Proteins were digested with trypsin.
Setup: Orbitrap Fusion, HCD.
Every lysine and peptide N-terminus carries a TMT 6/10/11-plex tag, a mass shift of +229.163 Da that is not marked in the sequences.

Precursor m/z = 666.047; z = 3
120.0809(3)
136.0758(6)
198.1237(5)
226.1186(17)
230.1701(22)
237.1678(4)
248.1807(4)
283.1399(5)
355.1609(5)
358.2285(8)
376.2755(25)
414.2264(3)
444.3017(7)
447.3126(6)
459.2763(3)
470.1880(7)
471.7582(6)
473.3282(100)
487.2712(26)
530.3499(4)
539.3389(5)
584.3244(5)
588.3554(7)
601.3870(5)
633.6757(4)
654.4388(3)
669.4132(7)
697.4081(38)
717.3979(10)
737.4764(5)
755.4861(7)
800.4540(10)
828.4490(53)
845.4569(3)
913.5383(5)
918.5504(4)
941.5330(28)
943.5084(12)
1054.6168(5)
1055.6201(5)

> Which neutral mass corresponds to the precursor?
1995.119 Da, the result of (m/z minus 1.00728) times 3.

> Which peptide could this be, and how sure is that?
QEPLMLIPQEDPK
Reliability: 99%

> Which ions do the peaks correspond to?
int(PQ-CO) at 198.12, int(PQ) at 226.12, tag ion at 230.17, y2++ at 237.17, int(PQE) at 355.16, b1+ at 358.23, y1+ at 376.28, y5-H2O++ at 414.23, a2+ at 459.28, int(PQED) at 470.19, y6++ at 471.76, y2+ at 473.33, b2+ at 487.27, b3+ at 584.32, y3+ at 588.36, a4+ at 669.41, b4+ at 697.41, y4+ at 717.40, a5+ at 800.45, b5+ at 828.45, y5+ at 845.46, a6+ at 913.54, b6+ at 941.53, b7+ at 1054.62, b7+ M+1 at 1055.62

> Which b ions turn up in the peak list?
b1, b2, b3, b4, b5, b6 and b7.

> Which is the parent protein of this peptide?
Arylalkylamine N-acetyltransferase-like 2 (AANATL2, Q9VMG0), residues 28 to 40.

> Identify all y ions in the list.
y1, y2, y3, y4, y5 and y6.